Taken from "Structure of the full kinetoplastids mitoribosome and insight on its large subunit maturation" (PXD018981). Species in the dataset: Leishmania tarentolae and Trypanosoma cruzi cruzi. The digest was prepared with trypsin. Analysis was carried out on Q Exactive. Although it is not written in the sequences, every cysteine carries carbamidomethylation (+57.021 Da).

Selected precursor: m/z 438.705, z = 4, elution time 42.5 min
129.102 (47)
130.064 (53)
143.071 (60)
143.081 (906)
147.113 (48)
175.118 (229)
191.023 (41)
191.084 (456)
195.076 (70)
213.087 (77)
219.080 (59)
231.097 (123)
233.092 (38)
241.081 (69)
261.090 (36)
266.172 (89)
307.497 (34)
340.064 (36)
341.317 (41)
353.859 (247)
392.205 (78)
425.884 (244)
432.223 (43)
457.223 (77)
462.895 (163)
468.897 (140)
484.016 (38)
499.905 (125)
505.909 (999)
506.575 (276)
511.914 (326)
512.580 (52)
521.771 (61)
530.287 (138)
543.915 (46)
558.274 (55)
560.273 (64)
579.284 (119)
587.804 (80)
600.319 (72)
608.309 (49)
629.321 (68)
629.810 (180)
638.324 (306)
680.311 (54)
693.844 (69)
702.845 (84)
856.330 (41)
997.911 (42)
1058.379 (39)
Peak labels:
  191.084 a2
  511.914 y12^3
  638.324 y10^2
  353.859 y8^3
  425.884 y10^3
  175.118 y1
  629.810 y10-17^2
  468.897 y11^3
  530.287 y8^2
  231.097 ET internal
  579.284 y9-17^2
  266.172 y4^2
  702.845 y11^2
  587.804 y9^2
  392.205 y9^3
  213.087 ET-18 internal
  693.844 y11-18^2
  629.321 y10-18^2
  521.771 y8-17^2
  219.080 b2
  261.090 ME internal
Suggested sequence: SMEETDNEREISRR
Confidence: high, 99%
Modified residues: none | Elemental formula: C67H114N24O29S | Matched intensity: 47% | Bond coverage: 7 of 13 | Precursor neutral mass: 1750.791 Da